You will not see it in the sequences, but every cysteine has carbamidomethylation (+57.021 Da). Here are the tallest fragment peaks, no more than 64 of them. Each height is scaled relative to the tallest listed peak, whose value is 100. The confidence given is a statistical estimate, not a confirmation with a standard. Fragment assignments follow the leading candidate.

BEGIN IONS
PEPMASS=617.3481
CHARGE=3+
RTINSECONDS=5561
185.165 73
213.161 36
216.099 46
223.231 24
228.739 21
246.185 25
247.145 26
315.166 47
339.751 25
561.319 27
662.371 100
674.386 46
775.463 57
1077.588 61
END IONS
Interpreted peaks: 246.19 is y2 +VK | 561.32 is y5 +DTV | 662.37 is y6 +T | 775.46 is y7 +L | 1077.59 is y11 | 213.16 is b2 +LV | 674.39 is b6 | 185.17 is a2 | 216.10 is internal SQ | 247.15 is internal VF | 315.17 is internal VSQ
Sequence: LVSQVFVGGSTLTDTVVK (0.90)
Precursor mass error: +1.5 ppm
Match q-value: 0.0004
From protein: Selenium-binding protein 1 (BV898_18619, A0A9X6NJL1)
Location: 344-361
Species: Hypsibius exemplaris
Order not fixed by the main ion series: L1-V2, S3-F6, G8-T11, D14-V16, V17-K18

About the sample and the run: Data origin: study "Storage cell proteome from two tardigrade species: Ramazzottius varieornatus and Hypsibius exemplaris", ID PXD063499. Species in the dataset: Ramazzottius varieornatus and Hypsibius exemplaris. Recorded for this sample: material: storage cells; treatment: starved 48 h. Cleavage enzyme: trypsin. MS/MS on Orbitrap Exploris 480, fragmentation by HCD.